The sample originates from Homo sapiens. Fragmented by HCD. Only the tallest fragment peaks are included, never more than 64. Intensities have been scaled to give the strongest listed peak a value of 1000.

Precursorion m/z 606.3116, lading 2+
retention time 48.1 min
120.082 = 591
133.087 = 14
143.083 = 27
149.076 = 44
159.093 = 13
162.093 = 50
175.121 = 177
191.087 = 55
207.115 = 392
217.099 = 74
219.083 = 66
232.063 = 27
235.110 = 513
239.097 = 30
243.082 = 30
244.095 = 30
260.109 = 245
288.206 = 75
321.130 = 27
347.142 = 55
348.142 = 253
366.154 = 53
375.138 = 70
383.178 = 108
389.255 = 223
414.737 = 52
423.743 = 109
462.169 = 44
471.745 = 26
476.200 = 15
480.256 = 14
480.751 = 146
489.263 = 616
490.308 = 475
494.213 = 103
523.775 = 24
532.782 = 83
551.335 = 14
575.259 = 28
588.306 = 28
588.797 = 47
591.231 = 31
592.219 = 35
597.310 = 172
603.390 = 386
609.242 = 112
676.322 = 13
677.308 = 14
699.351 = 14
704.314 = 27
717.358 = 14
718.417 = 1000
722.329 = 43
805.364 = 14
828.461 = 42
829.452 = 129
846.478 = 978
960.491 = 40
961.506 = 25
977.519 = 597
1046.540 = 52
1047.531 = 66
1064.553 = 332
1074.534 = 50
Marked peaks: 175.121: y1 | 288.206: y2 | 389.255: y3 | 490.308: y4 | 603.390: y5 | 718.417: y6 | 846.478: y7 | 423.743: y7++ | 977.519: y8 | 489.263: y8++ | 1064.553: y9 | 532.782: y9++ | 235.110: b2 | 366.154: b3 | 494.213: b4 | 609.242: b5 | 722.329: b6 | 828.461: y7-H2O | 829.452: y7-NH3 | 414.737: y7-H2O++ | 960.491: y8-NH3 | 480.256: y8-H2O++ | 480.751: y8-NH3++ | 1046.540: y9-H2O | 1047.531: y9-NH3 | 523.775: y9-H2O++ | 217.099: b2-H2O | 348.142: b3-H2O | 476.200: b4-H2O | 591.231: b5-H2O | 592.219: b5-NH3 | 704.314: b6-H2O | 805.364: b7-H2O | 207.115: a2 | 597.310: precursor-H2O++ | 191.087: internal SM-CO | 219.083: internal SM | 244.095: internal QD | 260.109: internal MQ | 347.142: internal SMQ | 375.138: internal MQD | 462.169: internal SMQD | 120.082: F immonium
Suggested sequence: FSMQDLTTIR
Confidence: 99%
Modified residues: none | Elemental formula: C52H86N14O17S | Monoisotopic mass: 1210.6016 Da | Bonds covered: 9 of 9 | Protein match: Receptor expression-enhancing protein 1 (REEP1, Q9H902) | Protein positions: 151-160 | Residues whose order the peaks leave open: none